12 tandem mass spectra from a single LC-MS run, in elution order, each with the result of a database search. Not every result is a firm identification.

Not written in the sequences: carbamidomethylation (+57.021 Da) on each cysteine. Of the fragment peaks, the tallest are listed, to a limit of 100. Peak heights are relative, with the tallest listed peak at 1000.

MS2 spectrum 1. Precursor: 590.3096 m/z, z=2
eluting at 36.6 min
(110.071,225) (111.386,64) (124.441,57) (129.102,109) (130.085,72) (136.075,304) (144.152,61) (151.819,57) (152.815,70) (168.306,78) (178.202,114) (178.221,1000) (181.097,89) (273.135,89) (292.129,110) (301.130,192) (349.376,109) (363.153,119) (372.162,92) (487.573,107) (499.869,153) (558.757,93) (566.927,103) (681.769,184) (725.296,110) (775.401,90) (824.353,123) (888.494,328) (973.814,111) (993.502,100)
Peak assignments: y_5 (775.401), y_6 +L (888.494), b_2 +YQ (292.129), imm. Y (136.075)
Top hit: YQLEK(+114.04)TQR
Confidence: 0.90
Could also be: -
Mods: a diglycine remnant of ubiquitin on K5 | Precursor mass error: +0.2 ppm | Matched intensity: 18% | Species: Homo sapiens | Residues whose order the peaks leave open: Y1-Q2, E4-R8

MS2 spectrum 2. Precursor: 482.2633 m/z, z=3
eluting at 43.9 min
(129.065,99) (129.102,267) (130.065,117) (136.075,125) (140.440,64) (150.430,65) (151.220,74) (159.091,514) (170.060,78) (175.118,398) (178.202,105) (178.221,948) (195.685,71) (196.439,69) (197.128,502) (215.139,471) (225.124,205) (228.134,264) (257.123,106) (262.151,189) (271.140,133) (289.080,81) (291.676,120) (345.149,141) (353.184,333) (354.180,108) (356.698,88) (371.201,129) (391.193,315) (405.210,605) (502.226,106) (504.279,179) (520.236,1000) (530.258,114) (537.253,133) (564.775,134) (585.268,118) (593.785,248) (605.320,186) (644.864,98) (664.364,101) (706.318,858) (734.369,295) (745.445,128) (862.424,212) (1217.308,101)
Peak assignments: y_1 +R (175.118), y_2 +S (262.151), y_3 +E (391.193), y_4 +I (504.279), y_5 +T (605.320), y_6 +E (734.369), y_7 +Q (862.424), b_2 +VQ (228.134)
Top hit: VQIK(+114.04)QETIESR
Confidence: 0.99
Could also be: -
Mods: a diglycine remnant of ubiquitin on K4 | Precursor mass error: -0.1 ppm | Matched intensity: 19% | Species: Homo sapiens | Residues whose order the peaks leave open: V1-Q2, I3-K4

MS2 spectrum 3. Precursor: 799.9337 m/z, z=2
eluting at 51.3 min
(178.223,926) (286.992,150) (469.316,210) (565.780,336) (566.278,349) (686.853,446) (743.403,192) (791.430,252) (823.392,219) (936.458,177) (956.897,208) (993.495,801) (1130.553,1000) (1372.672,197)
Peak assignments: y_6 (823.392), y_7 +I (936.458), y_8 +G (993.495), y_9 +H (1130.553), y_9^2+ (565.780), y_10 +K(+114.04) (1372.672), y_10^2+ (686.853), y_11^2+ +L (743.403), b_3 +ILK(+114.04) (469.316), precursor-NH3^2+ (791.430), y_9^2+ isotope (566.278)
Top hit: ILK(+114.04)HGINCFINR
Confidence: 0.99
Could also be: -
Mods: a diglycine remnant of ubiquitin on K3 | Precursor mass error: +1.1 ppm | Matched intensity: 76% | Species: Homo sapiens | Residues whose order the peaks leave open: N7-R12

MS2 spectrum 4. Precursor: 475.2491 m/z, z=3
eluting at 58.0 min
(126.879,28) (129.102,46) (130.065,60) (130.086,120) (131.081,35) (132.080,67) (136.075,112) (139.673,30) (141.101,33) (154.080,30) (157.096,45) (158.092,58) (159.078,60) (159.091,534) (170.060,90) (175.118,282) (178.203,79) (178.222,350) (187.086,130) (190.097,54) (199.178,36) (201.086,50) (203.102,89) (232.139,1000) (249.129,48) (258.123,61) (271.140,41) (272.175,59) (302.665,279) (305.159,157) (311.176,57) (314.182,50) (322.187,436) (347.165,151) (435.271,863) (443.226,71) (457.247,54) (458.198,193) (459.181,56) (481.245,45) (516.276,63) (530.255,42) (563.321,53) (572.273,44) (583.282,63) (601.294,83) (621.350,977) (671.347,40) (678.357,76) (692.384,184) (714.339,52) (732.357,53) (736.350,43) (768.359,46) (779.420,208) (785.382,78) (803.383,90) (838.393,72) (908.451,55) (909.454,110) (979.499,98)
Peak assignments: y_1 +R (175.118), y_2 +F (322.187), y_3 +L (435.271), y_4 +W (621.350), y_4^2+ (311.176), y_5 +A (692.384), y_6 +S (779.420), y_7 +E (908.451), y_8 +A (979.499), b_2 +TT (203.102), b_4 +K(+114.04)A (516.276), b_6 +ES (732.357), b_7 +A (803.383), y_1-NH3 (158.092), y_2-NH3 (305.159), y_4-NH3^2+ (302.665), y_8-H2O^2+ (481.245), b_6-H2O (714.339), b_7-H2O (785.382), int(SA-CO) (131.081), int(SA) (159.078), int(AE) (201.086), int(AW) (258.123), int(K(+114.04)A) (314.182), int(K(+114.04)AE) (443.226), int(K(+114.04)AES) (530.255), imm. W (159.091)
Top hit: TTK(+114.04)AESAWLFR
Confidence: 0.99
Could also be: -
Mods: a diglycine remnant of ubiquitin on K3 | Precursor mass error: -0.1 ppm | Matched intensity: 59% | Species: Homo sapiens | Residues whose order the peaks leave open: none

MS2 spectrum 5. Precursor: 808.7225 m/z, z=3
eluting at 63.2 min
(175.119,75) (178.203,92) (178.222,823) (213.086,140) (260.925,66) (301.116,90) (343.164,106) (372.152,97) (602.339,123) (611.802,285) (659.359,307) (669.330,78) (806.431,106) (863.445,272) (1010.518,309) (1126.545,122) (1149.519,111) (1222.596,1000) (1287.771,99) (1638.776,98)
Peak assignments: y_1 +R (175.119), y_4 +GQK(+114.04) (602.339), y_5 +G (659.359), y_6 +F (806.431), y_7 +G (863.445), y_8 +F (1010.518), y_10 +PD (1222.596), y_10^2+ (611.802), y_14 (1638.776), b_4 (343.164), b_8-H2O (669.330), int(PD) (213.086), int(GGDA) (301.116)
Top hit: IGGDAATTVNNSTPDFGFGGQK(+114.04)R
Confidence: 0.90
Could also be: -
Mods: a diglycine remnant of ubiquitin on K22 | Precursor mass error: -0.4 ppm | Matched intensity: 68% | Species: Homo sapiens | Residues whose order the peaks leave open: I1-D4, A5-V9, N10-T13, P14-D15, G20-K22

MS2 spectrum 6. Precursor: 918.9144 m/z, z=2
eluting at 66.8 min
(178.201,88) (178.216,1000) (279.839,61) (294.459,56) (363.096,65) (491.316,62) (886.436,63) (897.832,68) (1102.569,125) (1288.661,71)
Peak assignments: y_9 (1102.569), y_10 +W (1288.661), b_3 +CDS (363.096)
Top hit: CDSWWAK(+114.04)DSPLETK
Confidence: 0.55
Could also be: -

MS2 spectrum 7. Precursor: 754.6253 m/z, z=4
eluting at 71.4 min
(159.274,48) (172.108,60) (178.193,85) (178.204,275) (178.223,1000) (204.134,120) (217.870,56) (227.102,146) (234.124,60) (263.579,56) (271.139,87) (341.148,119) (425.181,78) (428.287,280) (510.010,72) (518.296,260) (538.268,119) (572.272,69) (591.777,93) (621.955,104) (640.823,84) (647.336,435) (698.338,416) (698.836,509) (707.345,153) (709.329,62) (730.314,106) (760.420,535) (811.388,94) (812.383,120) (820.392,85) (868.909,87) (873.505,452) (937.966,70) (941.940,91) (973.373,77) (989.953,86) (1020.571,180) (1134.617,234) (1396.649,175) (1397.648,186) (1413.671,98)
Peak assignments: y_2 +GK (204.134), y_5 +SNL (518.296), y_6 +E (647.336), y_7 +L (760.420), y_8 +L (873.505), y_9 +F (1020.571), y_10 +N (1134.617), b_3 +QAA (271.139), b_12 (1413.671), b_12^2+ (707.345), b_14^2+ +PE (820.392), b_10-NH3^2+ (591.777), b_11-H2O^2+ (640.823), b_12-NH3 (1396.649), b_12-H2O^2+ (698.338), b_12-NH3^2+ (698.836), b_14-H2O^2+ (811.388), b_15-NH3^2+ (868.909), b_17-NH3^2+ (989.953), a_2 (172.108), int(PE) (227.102), int(PEN) (341.148), int(PENQNF) (730.314), b_12-NH3 isotope (1397.648)
Top hit: QAALK(+114.04)SHYADVDPENQNFLLESNLGK
Confidence: 0.90
Could also be: -
Mods: a diglycine remnant of ubiquitin on K5 | Precursor mass error: -0.4 ppm | Matched intensity: 64% | Species: Homo sapiens | Residues whose order the peaks leave open: Q1-A3, L4-D12, P13-E14, N15-Q16, S22-L24, G25-K26

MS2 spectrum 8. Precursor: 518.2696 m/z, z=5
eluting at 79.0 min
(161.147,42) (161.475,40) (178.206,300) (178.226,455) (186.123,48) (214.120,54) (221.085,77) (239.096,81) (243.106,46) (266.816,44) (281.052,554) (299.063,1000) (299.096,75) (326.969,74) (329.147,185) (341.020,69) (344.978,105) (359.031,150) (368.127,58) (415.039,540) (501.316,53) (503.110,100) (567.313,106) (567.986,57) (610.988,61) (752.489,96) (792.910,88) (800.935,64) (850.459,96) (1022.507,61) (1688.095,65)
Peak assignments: y_5 (752.489), y_12^2+ (800.935), y_13^2+ +V (850.459), y_13^3+ (567.313), y_14^3+ +M (610.988), b_2 +NV (214.120), b_3 +D (329.147), a_2 (186.123)
Top hit: NVDLLSDMVQEHDEPILK(+114.04)HLK
Confidence: 0.85
Could also be: -
Mods: a diglycine remnant of ubiquitin on K18 | Precursor mass error: +0.2 ppm | Matched intensity: 15% | Species: Homo sapiens | Residues whose order the peaks leave open: N1-V2, L4-D7, Q10-I16, L17-K21

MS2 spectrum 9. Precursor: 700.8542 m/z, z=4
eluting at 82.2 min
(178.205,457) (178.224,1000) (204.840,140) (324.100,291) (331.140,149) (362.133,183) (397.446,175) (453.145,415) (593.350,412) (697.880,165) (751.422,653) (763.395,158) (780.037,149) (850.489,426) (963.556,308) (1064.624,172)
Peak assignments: y_5 (593.350), y_7 +SA (751.422), y_8 +V (850.489), y_10 +TL (1064.624), y_13^2+ +CGL (697.880), b_2 +YC (324.100), b_3 +E (453.145)
Top hit: YCELPVECK(+114.04)ICGLTLVSAPHLAR
Confidence: 0.90
Could also be: -
Mods: a diglycine remnant of ubiquitin on K9 | Precursor mass error: +0.2 ppm | Matched intensity: 48% | Residues whose order the peaks leave open: Y1-C2, L4-I10, C11-L13, T14-L15, S17-A18, P19-R23

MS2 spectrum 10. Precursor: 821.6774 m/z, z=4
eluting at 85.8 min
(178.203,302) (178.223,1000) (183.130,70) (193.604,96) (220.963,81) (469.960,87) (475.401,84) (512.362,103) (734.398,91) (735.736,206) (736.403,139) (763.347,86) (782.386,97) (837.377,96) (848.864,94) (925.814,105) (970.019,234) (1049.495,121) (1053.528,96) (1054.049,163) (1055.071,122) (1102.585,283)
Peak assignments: y_8 (1049.495), y_15^2+ (970.019), y_17^2+ +PA (1054.049), y_18^2+ +P (1102.585)
Top hit: ADIPLPEGEASPPAPPLK(+114.04)QVLEM(+15.99)QEQLQK
Confidence: 0.60
Could also be: -

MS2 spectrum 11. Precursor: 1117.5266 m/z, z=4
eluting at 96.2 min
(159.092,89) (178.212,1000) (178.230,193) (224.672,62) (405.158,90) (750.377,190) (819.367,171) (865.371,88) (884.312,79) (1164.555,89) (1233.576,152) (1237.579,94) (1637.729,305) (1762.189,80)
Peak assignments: y_6 (750.377), y_11 (1233.576), y_14 +PFC (1637.729), y_14^2+ (819.367), b_22^2+ (1237.579), int(PFC) (405.158), imm. W (159.092)
Top hit: HCLPTLADAK(+114.04)GLQDTGGTVNYFWGIPFCPDGVDPNQYTK
Confidence: 0.60
Could also be: -

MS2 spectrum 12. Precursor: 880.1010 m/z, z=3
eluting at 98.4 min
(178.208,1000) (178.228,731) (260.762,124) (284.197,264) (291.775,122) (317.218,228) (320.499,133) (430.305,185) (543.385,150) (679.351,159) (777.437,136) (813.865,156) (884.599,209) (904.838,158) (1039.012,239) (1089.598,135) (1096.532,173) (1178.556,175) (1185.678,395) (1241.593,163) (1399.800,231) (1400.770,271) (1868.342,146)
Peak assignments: y_3 +GLK (317.218), y_4 +L (430.305), y_5 +L (543.385), y_7 +K(+114.04)V (884.599), y_10 +DDA (1185.678), y_12 +DV (1399.800), y_19^2+ (1039.012), y_20^2+ +D (1096.532), b_3 +LGI (284.197)
Top hit: LGIYDADGDGDFDVDDAK(+114.04)VLLGLK
Confidence: 0.90
Could also be: -
Mods: a diglycine remnant of ubiquitin on K18 | Precursor mass error: +0.1 ppm | Matched intensity: 36% | Species: Homo sapiens | Residues whose order the peaks leave open: L1-I3, A6-F12, D13-V14, D15-A17, K18-V19, G22-K24

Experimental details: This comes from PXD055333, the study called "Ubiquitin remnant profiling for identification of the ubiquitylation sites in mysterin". The sample comes from Homo sapiens. Experimental condition: strain: HEK293T; material: cells; genotype: mysterin RZ finger mutant (H4509A) overexpression; extract: K-ε-GG ubiquitin remnant peptide enrichment. Enzymatic digestion was performed using trypsin. The mass spectrometer used was Orbitrap Fusion Lumos, with HCD as the fragmentation method.